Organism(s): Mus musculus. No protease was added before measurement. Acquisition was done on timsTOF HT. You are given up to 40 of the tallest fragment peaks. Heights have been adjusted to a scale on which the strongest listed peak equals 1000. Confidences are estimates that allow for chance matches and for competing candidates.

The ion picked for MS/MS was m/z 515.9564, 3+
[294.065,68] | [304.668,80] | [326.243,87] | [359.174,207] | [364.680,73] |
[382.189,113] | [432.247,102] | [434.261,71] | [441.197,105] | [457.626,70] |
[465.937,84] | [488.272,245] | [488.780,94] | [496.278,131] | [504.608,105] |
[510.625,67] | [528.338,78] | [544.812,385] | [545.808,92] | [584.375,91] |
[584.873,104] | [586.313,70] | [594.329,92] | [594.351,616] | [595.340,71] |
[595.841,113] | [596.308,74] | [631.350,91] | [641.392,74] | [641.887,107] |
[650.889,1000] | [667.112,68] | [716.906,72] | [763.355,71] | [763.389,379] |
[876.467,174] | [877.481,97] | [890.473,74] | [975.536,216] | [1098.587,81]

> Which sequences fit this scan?
1. NMIVIVLGHHLGKD	0.99

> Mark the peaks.
m/z 326.243: int. IVI
m/z 359.174: b(3)
m/z 432.247: y(4)
m/z 434.261: y(12)+++
m/z 488.272: y(9)++
m/z 544.812: y(10)++
m/z 594.351: y(11)++
m/z 641.887: y(12)-H2O++
m/z 650.889: y(12)++
m/z 763.389: y(7)
m/z 876.467: y(8)
m/z 975.536: y(9)